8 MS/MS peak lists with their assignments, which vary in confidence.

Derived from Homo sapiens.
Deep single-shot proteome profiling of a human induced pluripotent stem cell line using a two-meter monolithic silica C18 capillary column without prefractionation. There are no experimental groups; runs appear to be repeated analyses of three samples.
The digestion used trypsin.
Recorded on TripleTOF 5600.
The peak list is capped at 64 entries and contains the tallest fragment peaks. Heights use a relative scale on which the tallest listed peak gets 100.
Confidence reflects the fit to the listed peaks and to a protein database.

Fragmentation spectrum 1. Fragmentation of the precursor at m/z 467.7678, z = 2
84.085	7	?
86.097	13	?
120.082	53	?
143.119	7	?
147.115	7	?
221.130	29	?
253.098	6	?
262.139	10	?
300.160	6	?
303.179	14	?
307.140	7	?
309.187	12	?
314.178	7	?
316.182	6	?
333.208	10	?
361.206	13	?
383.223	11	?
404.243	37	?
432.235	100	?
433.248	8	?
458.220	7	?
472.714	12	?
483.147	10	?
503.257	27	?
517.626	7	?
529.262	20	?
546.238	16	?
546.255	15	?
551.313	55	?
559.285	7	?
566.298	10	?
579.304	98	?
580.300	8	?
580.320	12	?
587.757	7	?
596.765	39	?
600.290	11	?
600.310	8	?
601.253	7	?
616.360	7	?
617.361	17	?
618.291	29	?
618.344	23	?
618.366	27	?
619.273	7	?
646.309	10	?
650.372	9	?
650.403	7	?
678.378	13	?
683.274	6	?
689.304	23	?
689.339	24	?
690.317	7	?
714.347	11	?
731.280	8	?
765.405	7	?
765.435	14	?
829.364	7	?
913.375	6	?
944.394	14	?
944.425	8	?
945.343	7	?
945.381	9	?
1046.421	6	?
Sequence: unknown

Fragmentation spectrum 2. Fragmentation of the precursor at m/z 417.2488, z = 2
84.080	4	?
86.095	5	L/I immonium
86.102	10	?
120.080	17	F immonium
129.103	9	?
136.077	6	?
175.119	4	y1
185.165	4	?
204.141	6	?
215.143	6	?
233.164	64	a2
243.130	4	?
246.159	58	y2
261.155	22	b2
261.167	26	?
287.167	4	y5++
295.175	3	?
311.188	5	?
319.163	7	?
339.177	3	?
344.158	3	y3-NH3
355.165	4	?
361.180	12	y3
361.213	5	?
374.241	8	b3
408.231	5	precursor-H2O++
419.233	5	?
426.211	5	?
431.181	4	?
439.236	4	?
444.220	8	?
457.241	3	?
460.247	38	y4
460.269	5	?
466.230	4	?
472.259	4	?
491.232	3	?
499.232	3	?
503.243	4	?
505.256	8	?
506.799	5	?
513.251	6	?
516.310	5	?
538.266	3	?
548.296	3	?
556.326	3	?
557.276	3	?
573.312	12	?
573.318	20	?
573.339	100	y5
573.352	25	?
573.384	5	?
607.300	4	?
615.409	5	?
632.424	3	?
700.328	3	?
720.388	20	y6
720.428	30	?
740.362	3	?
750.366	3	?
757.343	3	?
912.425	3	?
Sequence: LFIVDAR (possible, 55%); else FLLVGER (unlikely, 5%); else other (possible, 40%)
The fragments do not clearly separate these candidates.

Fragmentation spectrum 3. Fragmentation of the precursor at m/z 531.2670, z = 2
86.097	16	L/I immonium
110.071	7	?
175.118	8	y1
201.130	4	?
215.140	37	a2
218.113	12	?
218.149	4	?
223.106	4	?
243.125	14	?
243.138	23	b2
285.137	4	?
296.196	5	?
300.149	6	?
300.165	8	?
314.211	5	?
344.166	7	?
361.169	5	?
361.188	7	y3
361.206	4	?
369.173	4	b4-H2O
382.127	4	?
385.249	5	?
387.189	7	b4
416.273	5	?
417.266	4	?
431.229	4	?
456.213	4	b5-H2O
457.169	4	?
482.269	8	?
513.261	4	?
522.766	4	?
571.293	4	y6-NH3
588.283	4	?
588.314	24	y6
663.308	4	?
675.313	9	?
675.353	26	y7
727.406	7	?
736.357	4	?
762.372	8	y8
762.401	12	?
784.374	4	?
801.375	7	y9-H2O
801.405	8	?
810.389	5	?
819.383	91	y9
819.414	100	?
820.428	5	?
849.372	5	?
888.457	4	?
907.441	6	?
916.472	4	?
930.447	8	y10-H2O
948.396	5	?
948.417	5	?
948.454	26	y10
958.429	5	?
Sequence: LEGSSGGIGER (probable, 95%)
Error: +4.3 ppm | Source protein: PAX3- and PAX7-binding protein 1 (PAXBP1, Q9Y5B6) | Position in protein: 430-440 | Protein's organism: Homo sapiens | Residues the ladder does not order: G6-I8, G9-E10

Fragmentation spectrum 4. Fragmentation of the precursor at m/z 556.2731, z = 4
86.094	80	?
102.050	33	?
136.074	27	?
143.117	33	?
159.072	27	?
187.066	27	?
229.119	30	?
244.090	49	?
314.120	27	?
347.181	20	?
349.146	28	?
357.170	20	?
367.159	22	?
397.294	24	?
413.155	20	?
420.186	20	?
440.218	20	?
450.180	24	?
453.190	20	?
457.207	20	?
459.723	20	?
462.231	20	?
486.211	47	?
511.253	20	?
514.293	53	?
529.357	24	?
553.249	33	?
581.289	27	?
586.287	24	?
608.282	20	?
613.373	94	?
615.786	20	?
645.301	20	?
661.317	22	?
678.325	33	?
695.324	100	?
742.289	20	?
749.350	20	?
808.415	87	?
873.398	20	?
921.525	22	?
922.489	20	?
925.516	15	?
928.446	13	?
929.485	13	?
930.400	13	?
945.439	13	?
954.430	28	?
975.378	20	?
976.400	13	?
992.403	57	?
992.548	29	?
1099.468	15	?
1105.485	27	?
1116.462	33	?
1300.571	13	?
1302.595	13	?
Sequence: no reliable match

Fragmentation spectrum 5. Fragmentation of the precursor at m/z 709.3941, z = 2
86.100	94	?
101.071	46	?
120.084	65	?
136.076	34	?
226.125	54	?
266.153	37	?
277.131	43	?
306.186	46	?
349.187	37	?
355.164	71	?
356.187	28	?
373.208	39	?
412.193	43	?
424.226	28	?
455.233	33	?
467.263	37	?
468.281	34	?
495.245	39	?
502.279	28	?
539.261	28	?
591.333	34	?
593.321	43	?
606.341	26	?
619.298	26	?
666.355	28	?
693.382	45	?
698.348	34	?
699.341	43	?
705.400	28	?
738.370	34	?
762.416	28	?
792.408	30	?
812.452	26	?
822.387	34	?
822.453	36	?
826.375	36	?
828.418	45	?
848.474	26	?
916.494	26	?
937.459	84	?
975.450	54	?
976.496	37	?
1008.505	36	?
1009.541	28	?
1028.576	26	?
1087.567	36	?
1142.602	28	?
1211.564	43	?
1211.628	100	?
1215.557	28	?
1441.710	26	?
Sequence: unidentified

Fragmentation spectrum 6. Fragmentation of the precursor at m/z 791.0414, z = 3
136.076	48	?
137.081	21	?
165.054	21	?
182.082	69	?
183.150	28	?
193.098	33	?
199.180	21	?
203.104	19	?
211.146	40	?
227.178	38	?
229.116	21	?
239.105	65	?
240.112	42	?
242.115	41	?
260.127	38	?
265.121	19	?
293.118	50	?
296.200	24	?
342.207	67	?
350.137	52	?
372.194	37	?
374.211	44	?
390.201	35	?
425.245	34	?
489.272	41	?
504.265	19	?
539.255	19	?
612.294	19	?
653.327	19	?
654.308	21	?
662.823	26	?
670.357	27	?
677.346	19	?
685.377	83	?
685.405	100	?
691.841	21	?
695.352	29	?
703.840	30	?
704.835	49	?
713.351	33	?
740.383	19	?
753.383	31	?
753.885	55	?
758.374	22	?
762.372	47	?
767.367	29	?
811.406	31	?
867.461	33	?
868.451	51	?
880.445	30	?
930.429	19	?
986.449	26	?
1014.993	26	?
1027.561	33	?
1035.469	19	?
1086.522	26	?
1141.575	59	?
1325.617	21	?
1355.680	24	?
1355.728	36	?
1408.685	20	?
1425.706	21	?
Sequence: unassigned

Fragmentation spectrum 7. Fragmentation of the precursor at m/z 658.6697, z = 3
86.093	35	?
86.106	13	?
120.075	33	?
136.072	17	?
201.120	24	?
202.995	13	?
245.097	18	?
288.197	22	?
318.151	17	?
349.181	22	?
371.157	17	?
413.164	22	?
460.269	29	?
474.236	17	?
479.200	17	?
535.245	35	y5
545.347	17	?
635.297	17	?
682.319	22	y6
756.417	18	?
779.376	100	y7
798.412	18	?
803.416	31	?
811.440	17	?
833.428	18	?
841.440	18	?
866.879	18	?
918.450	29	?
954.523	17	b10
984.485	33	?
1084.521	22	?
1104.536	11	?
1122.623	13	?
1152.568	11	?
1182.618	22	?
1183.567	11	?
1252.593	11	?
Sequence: GPNVVGPYGLLQPFADAMK (possible, 60%); else other (possible, 40%)

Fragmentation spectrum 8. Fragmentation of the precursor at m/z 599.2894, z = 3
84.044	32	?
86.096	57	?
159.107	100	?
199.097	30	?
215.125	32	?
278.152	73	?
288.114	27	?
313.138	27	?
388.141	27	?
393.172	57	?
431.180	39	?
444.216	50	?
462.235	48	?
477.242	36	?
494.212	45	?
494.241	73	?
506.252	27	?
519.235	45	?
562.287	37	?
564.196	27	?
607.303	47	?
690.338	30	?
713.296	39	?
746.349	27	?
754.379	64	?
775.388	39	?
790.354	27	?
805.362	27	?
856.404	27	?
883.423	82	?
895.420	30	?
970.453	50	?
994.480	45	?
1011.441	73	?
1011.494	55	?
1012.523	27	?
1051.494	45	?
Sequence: no reliable match